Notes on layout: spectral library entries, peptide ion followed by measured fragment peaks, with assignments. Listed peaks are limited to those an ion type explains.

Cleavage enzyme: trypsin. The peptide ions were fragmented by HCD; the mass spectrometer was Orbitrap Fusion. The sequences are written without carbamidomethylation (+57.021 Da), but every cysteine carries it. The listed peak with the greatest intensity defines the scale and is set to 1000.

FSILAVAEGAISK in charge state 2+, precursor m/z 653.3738
120.080 | 1000 Imm-F
129.102 | 344 y1-H2O
130.086 | 164 y1-NH3
147.112 | 272 y1
207.112 | 144 a2
217.096 | 70 b2-H2O
234.144 | 201 y2
235.107 | 184 b2
242.150 | 92 int(AVA)
298.212 | 69 int(ILA)
300.155 | 60 int(VAE)
329.145 | 60 int(AEGA)
330.181 | 486 b3-H2O
347.228 | 104 y3
348.191 | 129 b3
385.244 | 67 int(SILA)
461.278 | 62 b4
475.287 | 146 y5
604.330 | 124 y6
675.366 | 361 y7
774.434 | 337 y8
831.451 | 64 b8
845.471 | 568 y9
958.557 | 348 y10
1071.642 | 62 y11
Estimated confidence: almost certain

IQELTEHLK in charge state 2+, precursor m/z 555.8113
110.071 | 318 Imm-H
129.102 | 913 y1-H2O
130.086 | 316 y1-NH3
147.112 | 648 y1
225.123 | 269 b2-NH3
242.149 | 540 b2
260.197 | 130 y2
371.192 | 196 b3
397.255 | 124 y3
490.264 | 278 y8-H2O^2+
490.759 | 372 y8-NH3^2+
499.264 | 147 y8^2+
627.346 | 241 y5
740.429 | 300 y6
851.467 | 223 y7-H2O
869.471 | 1000 y7
980.504 | 201 y8-NH3
997.529 | 183 y8
Estimated confidence: almost certain